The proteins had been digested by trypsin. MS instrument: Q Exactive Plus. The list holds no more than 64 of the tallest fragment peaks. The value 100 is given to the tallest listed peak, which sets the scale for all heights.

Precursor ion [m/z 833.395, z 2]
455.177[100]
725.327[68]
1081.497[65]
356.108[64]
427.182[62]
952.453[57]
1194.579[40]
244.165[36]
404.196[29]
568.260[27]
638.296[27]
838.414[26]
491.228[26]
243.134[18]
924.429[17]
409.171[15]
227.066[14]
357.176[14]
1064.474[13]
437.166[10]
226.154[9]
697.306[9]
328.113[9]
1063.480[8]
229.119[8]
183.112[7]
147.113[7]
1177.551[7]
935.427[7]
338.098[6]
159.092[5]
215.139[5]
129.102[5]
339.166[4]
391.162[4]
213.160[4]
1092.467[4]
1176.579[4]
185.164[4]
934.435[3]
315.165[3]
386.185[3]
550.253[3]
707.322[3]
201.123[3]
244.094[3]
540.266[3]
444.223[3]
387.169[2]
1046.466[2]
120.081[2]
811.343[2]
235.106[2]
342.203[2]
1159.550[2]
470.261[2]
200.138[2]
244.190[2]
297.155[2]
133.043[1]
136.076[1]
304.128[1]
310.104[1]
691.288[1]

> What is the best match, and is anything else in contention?
1. QDEVLENLSFSC[Carbamidomethyl]PK, 0.99

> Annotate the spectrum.
120.08 -> imm. F; 129.10 -> y1-H2O; 133.04 -> imm. C(cam); 147.11 -> y1; 183.11 -> int(LS-H2O); 185.16 -> int(VL-CO); 201.12 -> int(LS); 213.16 -> int(VL); 215.14 -> int(LE-CO); 226.15 -> y2-H2O; 227.07 -> b2-NH3; 229.12 -> int(EV); 235.11 -> int(SF); 243.13 -> int(LE); 244.09 -> b2; 244.17 -> y2; 297.16 -> int(NLS-H2O); 315.17 -> int(NLS); 339.17 -> int(LEN-H2O); 342.20 -> int(EVL); 356.11 -> b3-NH3; 357.18 -> int(LEN); 386.19 -> y3-H2O; 387.17 -> y3-NH3; 404.20 -> y3; 455.18 -> b4-NH3; 470.26 -> int(LENL); 491.23 -> y4; 568.26 -> b5-NH3; 638.30 -> y5; 697.31 -> b6-NH3; 707.32 -> y6-H2O; 725.33 -> y6; 811.34 -> b7-NH3; 838.41 -> y7; 924.43 -> b8-NH3; 934.44 -> y8-H2O; 935.43 -> y8-NH3; 952.45 -> y8; 1063.48 -> y9-H2O; 1064.47 -> y9-NH3; 1081.50 -> y9; 1176.58 -> y10-H2O; 1177.55 -> y10-NH3; 1194.58 -> y10

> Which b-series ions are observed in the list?
b2.

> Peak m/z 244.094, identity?
The ion b2 gives the peak at m/z 244.094; it corresponds to the first 2 residues (QD), charge 1+.

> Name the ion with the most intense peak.
m/z: 455.177 | Ion: b4-NH3 | Description: the first 4 residues (QDEV), charge 1+ after loss of ammonia